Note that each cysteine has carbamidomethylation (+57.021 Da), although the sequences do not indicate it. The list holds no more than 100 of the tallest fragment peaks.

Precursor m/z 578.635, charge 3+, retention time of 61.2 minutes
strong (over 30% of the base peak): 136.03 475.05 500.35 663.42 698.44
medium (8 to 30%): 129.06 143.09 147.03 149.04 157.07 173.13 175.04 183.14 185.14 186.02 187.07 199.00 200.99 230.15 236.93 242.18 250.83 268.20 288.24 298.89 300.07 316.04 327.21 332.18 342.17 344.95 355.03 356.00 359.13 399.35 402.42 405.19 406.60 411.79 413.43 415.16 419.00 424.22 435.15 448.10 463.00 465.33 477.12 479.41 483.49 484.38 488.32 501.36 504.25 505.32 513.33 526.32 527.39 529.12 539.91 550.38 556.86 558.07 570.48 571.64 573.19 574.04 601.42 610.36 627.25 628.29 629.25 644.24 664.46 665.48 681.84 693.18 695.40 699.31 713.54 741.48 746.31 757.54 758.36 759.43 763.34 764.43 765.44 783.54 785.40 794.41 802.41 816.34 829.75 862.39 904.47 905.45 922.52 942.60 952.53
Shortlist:
1. MPLGSAALAGTTYPIDR, probability 99%
Mods: none
Elemental formula: C76H124N20O24S
Calculated mass: 1732.8818 Da
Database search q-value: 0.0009
Measured neutral mass: 1732.883 Da
Stretches of unproven order: M1-L3, G4-A7, G10-T11, P14-R17
What each peak is: 500.35 = y4, 663.42 = y5, 764.43 = y6, 922.52 = y8, 342.17 = b3, 628.29 = b7, 741.48 = b8, 610.36 = b7-H2O, 136.03 = imm Y, 501.36 = y4 iso1, 629.25 = b7 iso1, 664.46 = y5 iso1, 765.44 = y6 iso1

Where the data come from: Protein digestion was performed with trypsin. Fragmentation by HCD; spectra measured on Orbitrap Fusion. The fragment scans are low resolution (about ±0.5 m/z).